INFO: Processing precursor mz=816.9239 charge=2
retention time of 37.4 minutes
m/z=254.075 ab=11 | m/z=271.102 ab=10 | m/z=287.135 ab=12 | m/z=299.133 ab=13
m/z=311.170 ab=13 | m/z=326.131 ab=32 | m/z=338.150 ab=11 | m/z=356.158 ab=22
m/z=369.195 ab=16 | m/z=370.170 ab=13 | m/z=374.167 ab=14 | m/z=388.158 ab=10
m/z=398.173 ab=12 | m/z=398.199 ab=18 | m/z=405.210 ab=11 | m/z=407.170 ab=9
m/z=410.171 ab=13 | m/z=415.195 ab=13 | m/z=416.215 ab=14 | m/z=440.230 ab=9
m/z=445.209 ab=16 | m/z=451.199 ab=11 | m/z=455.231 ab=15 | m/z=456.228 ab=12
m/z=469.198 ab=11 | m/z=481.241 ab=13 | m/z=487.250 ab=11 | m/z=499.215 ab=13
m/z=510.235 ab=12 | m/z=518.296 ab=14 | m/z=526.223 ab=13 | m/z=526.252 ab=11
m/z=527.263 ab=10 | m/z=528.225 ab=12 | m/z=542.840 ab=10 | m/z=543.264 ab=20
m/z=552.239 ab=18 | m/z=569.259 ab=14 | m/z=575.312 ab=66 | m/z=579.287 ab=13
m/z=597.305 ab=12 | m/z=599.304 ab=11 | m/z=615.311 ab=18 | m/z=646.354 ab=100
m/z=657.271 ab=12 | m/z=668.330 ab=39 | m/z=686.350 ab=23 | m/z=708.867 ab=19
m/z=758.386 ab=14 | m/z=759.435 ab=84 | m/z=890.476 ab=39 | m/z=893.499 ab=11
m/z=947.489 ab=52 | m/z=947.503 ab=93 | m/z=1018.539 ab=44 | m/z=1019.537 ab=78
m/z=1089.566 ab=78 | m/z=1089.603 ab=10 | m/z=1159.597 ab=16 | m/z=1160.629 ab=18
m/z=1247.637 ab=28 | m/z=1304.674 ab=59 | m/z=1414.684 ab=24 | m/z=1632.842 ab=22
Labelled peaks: 405.210 (y3); 518.296 (y4); 575.312 (y5); 646.354 (y6); 759.435 (y7); 890.476 (y8); 947.503 (y9); 1018.539 (y10); 1089.566 (y11); 1160.629 (y12); 1247.637 (y13); 1304.674 (y14); 615.311 (b7); 686.350 (b8); 287.135 (y2-NH3); 758.386 (y16-H2O^2); 311.170 (b3-H2O); 455.231 (b5-H2O); 597.305 (b7-H2O); 668.330 (b8-H2O); 1632.842 (parent); 374.167 (internal TQGS)
Candidate: VTQGSAAAGMIAGLTER
P(correct): 0.99
Next best: none in contention
Precursor error: +1.9 ppm; Intensity explained: 55%; Species: Caulobacter vibrioides

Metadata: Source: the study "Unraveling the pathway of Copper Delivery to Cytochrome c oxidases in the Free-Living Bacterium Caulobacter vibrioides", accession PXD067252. Species of origin: Caulobacter vibrioides NA1000. Sample conditions: strain: NA1000; material: whole cells. Proteins were proteolysed with trypsin. Acquisition was done on timsTOF Pro.